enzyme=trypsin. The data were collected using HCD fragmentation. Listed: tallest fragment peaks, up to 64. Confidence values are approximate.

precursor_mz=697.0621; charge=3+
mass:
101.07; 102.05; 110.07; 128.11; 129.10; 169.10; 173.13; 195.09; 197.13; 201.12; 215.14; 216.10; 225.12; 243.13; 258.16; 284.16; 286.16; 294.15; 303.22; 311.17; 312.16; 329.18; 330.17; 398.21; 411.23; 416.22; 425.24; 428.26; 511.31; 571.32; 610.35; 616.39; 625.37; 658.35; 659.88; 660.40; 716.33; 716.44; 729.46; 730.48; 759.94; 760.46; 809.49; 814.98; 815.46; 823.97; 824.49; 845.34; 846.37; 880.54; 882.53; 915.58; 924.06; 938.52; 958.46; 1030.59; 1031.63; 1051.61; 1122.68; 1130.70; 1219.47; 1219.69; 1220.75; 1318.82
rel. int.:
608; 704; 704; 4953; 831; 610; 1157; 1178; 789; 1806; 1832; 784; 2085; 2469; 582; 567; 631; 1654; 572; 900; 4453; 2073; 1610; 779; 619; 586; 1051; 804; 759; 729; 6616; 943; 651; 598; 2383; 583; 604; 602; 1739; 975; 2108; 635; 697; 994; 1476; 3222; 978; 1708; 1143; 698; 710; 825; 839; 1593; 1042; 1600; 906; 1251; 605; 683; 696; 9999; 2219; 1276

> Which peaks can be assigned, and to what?
101.07 → Q immonium
102.05 → E immonium
110.07 → H immonium
128.11 → a1
129.10 → y1-H2O
169.10 → PA internal
173.13 → SI-CO internal
197.13 → VP internal
201.12 → SI internal
215.14 → a2
216.10 → QS internal
225.12 → b2-H2O
243.13 → b2
303.22 → y2
311.17 → SIQ-H2O internal
312.16 → b3-H2O
329.18 → SIQ internal
330.17 → b3
425.24 → b4-H2O
511.31 → y4
571.32 → b5
610.35 → y11²⁺
658.35 → b6
659.88 → y12²⁺
759.94 → y14²⁺
815.46 → y15-NH3²⁺
823.97 → y15²⁺
938.52 → y8
1051.61 → y9
1219.69 → y11

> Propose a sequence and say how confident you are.
(ac)-ISSIQSIVPALEIANAHRK [99%]

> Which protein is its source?
60 kDa heat shock protein, mitochondrial (HSPD1, P10809), residues 251 to 269.

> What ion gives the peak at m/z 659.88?
Ion y12²⁺ is the peak at m/z 659.88: the last 12 residues (VPALEIANAHRK), charge 2+.

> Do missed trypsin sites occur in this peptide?
1; cleavage was missed after R18.